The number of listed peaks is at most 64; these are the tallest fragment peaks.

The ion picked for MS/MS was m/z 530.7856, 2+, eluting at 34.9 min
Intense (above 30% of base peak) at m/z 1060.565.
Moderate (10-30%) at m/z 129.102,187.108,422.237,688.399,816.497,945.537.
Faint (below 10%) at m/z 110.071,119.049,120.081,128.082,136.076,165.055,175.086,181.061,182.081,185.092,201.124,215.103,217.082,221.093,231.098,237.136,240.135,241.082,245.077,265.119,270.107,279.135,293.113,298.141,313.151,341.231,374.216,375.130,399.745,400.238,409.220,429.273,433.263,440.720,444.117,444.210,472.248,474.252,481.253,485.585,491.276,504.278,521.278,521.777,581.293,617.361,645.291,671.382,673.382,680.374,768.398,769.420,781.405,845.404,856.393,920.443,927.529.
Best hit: DEKALRETV
Estimated confidence: confident, 99%
PTMs: none
Precursor mass error: +0.6 ppm
Bond coverage: 6 of 8
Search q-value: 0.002
Protein match: Lysine-specific demethylase 5B (KDM5B, Q9UGL1)
Species: Homo sapiens
Precursor neutral mass: 1059.557 Da
Order not fixed by the main ion series: R6-T8
Marked peaks: {"y2-H2O": 201.124, "a2": 217.082, "b2": 245.077, "internal ALR": 341.231, "y7-H2O++": 399.745, "y7-NH3++": 400.238, "b4": 444.210, "b8++": 472.248, "y4": 504.278, "parent-H2O++": 521.777, "y5": 617.361, "y6": 688.399, "y7": 816.497, "y8-H2O": 927.529, "y8": 945.537, "parent": 1060.565}

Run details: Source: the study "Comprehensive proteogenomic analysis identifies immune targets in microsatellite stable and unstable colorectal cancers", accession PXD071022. The sample derives from Homo sapiens. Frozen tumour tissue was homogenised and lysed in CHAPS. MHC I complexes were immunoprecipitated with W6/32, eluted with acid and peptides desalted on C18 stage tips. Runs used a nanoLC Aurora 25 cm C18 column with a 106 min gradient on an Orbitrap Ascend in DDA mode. Sample conditions: material: primary tumor tissue (large intestine); clinical group: colorectal adenocarcinoma; extract: HLA class I peptides (W6/32 immunoprecipitation). The workflow contained no protease digestion step. MS used: Orbitrap Ascend.